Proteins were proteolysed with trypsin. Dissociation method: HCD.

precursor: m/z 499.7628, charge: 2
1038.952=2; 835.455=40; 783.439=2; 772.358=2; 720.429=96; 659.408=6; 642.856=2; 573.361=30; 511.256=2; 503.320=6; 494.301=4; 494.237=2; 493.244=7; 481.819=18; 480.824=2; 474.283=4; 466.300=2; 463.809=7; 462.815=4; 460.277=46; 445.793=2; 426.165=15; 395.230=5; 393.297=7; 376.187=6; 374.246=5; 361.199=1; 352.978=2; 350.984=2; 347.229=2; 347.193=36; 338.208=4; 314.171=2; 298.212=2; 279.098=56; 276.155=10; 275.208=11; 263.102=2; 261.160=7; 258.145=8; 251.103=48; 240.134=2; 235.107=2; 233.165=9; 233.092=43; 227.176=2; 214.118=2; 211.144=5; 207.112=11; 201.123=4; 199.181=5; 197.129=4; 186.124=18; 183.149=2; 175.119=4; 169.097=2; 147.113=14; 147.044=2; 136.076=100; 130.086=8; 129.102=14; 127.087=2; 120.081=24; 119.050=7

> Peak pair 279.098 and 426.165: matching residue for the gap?
Observed 147.067, residue mass 147.068, matched to phenylalanine (F).

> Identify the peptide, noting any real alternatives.
YDFLIAEK
How sure: 99%

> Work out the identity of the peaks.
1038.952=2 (none); 835.455=40 (y7); 783.439=2 (none); 772.358=2 (none); 720.429=96 (y6); 659.408=6 (none); 642.856=2 (none); 573.361=30 (y5); 511.256=2 (none); 503.320=6 (none); 494.301=4 (none); 494.237=2 (none); 493.244=7 (none); 481.819=18 (none); 480.824=2 (none); 474.283=4 (none); 466.300=2 (none); 463.809=7 (none); 462.815=4 (none); 460.277=46 (y4); 445.793=2 (none); 426.165=15 (b3); 395.230=5 (none); 393.297=7 (none); 376.187=6 (internal DFL); 374.246=5 (internal FLI); 361.199=1 (none); 352.978=2 (none); 350.984=2 (none); 347.229=2 (none); 347.193=36 (y3); 338.208=4 (none); 314.171=2 (internal IAE); 298.212=2 (internal LIA); 279.098=56 (b2); 276.155=10 (y2); 275.208=11 (none); 263.102=2 (internal DF); 261.160=7 (internal FL); 258.145=8 (y2-H2O); 251.103=48 (a2); 240.134=2 (none); 235.107=2 (internal DF-CO); 233.165=9 (internal FL-CO); 233.092=43 (none); 227.176=2 (internal LI); 214.118=2 (none); 211.144=5 (none); 207.112=11 (none); 201.123=4 (none); 199.181=5 (internal LI-CO); 197.129=4 (none); 186.124=18 (none); 183.149=2 (none); 175.119=4 (none); 169.097=2 (none); 147.113=14 (y1); 147.044=2 (none); 136.076=100 (immonium Y); 130.086=8 (y1-NH3); 129.102=14 (y1-H2O); 127.087=2 (none); 120.081=24 (immonium F); 119.050=7 (none)

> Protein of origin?
Solute carrier family 12 member 8 (SLC12A8, A0AV02), residues 297 to 304.